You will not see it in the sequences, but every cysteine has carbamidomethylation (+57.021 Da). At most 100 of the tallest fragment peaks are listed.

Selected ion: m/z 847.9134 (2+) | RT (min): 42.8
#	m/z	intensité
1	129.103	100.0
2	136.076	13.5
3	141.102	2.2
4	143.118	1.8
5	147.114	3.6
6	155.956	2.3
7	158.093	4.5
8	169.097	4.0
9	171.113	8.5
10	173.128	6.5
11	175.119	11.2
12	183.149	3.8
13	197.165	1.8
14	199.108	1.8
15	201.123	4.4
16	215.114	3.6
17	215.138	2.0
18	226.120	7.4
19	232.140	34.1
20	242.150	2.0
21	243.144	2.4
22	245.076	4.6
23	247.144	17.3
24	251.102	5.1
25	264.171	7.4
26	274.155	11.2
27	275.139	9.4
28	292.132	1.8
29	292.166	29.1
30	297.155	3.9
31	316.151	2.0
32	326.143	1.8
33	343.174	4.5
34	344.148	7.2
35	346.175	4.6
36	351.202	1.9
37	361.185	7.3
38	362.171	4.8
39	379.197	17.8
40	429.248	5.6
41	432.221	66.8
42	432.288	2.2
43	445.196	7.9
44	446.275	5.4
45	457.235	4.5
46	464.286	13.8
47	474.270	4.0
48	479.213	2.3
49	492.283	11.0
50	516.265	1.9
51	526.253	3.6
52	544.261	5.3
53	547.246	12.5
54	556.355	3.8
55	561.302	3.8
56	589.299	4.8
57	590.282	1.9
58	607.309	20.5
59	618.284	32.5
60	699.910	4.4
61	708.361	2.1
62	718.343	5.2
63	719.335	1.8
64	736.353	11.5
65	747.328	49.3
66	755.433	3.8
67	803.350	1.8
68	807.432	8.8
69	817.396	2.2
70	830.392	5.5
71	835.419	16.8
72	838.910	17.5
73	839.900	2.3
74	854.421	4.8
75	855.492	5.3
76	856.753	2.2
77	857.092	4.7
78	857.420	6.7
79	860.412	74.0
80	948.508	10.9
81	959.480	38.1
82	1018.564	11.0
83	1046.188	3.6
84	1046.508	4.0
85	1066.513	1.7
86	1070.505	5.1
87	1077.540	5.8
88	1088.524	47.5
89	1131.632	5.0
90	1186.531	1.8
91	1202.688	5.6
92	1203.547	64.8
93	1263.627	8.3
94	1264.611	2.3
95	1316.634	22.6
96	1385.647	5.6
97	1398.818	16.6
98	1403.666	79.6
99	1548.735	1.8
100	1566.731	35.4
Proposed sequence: KYSIDEVIEADAEGR [near certain]
PTMs: none
Error: -2.2 ppm
Cleavages seen: 14 of 14
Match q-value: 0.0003
Observed mass: 1693.812 Da
Order taken from the database: none
Assignments: {"136.076": "immonium Y", "158.093": "y1-NH3", "173.128": "int SI-CO", "175.119": "y1", "201.123": "int SI", "215.114": "y2-NH3", "232.140": "y2", "245.076": "int DE", "251.102": "int YS", "264.171": "a2", "274.155": "b2-H2O", "275.139": "b2-NH3", "292.166": "b2", "316.151": "int SID", "343.174": "y3-H2O", "344.148": "int DEV", "351.202": "a3", "361.185": "y3", "362.171": "b3-NH3", "379.197": "b3", "432.221": "y4", "445.196": "int SIDE", "464.286": "a4", "474.270": "b4-H2O", "479.213": "int YSID", "492.283": "b4", "547.246": "y5", "589.299": "b5-H2O", "590.282": "b5-NH3", "607.309": "b5", "618.284": "y6", "708.361": "a6", "718.343": "b6-H2O", "736.353": "b6", "747.328": "y7", "835.419": "b7", "838.910": "parent-H2O++", "860.412": "y8", "948.508": "b8", "959.480": "y9", "1070.505": "y10-H2O", "1077.540": "b9", "1088.524": "y10", "1186.531": "y11-NH3", "1203.547": "y11", "1316.634": "y12", "1385.647": "y13-H2O", "1403.666": "y13", "1566.731": "y14"}

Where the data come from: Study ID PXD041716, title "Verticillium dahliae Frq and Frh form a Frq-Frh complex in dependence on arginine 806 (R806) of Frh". Species: Verticillium dahliae JR2. Sample conditions: strain: JR2; material: mycelium; medium: simulated xylem medium (liquid); time: 2 days. The digest was prepared with trypsin. How were the spectra acquired? On Q Exactive HF, using HCD.